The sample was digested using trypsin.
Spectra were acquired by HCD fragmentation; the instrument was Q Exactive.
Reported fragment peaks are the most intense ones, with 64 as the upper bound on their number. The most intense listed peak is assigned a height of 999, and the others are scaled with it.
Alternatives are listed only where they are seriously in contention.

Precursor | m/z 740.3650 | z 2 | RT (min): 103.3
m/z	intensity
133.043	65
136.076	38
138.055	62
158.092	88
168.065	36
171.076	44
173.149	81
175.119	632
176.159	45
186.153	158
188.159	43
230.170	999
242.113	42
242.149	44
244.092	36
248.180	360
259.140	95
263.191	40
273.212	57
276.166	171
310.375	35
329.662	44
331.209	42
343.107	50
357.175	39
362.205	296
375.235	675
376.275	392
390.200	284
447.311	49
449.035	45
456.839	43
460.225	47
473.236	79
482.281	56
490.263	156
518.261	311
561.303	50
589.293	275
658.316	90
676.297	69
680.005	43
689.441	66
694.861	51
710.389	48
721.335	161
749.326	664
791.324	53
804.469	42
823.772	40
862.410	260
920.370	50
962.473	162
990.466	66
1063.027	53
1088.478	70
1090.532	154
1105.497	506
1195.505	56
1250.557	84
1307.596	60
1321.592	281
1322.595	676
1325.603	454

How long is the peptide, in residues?
Number of residues: 10.

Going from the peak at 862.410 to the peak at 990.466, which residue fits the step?
Subtraction gives 128.056, which matches the residue mass of glutamine (Q) (128.059).

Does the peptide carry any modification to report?
Yes. The peptide carries the following: a TMT 6/10/11-plex tag on the N-terminus, carbamidomethylation on C1 and carbamidomethylation on C4.

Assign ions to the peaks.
{"175.12": "y1", "276.17": "y2", "375.24": "y3", "490.26": "y4", "962.47": "y8", "1090.53": "y9", "390.20": "b1", "518.26": "b2", "589.29": "b3", "749.33": "b4", "862.41": "b5", "990.47": "b6", "1105.50": "b7", "158.09": "y1-17", "259.14": "y2-17", "473.24": "y4-17", "1088.48": "b7-17", "362.21": "a1", "561.30": "a3", "721.34": "a4", "242.15": "internal-LQ", "244.09": "internal-QD", "357.18": "internal-LQD", "133.04": "imm C(cam)", "230.17": "tag ion"}

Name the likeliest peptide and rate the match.
(+229.16)-C(+57.02)QAC(+57.02)LQDVTR
ID confidence: confident, 99%